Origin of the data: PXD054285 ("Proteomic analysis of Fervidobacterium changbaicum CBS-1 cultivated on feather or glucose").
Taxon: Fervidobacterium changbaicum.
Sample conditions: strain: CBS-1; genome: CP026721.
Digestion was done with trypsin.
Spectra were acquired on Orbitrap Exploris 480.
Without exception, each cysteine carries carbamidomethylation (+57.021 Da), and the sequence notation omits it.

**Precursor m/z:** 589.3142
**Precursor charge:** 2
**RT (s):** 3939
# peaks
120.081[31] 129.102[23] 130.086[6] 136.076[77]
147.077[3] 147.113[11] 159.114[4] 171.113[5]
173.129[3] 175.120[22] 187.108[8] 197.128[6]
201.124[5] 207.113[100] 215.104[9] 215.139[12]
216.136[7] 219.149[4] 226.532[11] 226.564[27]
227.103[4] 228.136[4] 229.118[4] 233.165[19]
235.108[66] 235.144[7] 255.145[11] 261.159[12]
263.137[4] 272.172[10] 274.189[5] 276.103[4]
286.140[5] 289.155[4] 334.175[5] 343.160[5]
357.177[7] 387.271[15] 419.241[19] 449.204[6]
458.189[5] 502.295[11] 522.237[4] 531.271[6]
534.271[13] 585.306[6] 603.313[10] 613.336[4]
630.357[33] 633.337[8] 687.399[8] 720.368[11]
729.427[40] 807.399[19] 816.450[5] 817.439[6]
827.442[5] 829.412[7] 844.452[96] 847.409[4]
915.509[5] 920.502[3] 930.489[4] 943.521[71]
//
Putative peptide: AYVDVQDIVR 99%
PTMs: none; Calculated mass: 1176.6139 Da; Share of listed intensity explained: 63%; Source protein: S-adenosylmethionine synthase (metK, A0ABX5QPY5); Protein's organism: Fervidobacterium changbaicum; Precursor neutral mass: 1176.614 Da
Annotation:
Imm-Y: 136.076
y1: 175.120
int VD-CO: 187.108
int DI-CO: 201.124
a2: 207.113
int VD: 215.104
int VQ: 228.136
int DI: 229.118
b2: 235.108
int YV-CO: 235.144
int YV: 263.137
y2: 274.189
b3: 334.175
int DVQ: 343.160
int QDI: 357.177
y3: 387.271
b4: 449.204
int DVQD: 458.189
y4: 502.295
y5-NH3: 613.336
y5: 630.357
y6: 729.427
y7: 844.452
y8: 943.521
Apparently also in the isolation window: ELSKYPEISSVDFPR (3+), giving y2 272.172, y3 419.241, y4 534.271, y5 633.337, y6 720.368, y7 807.399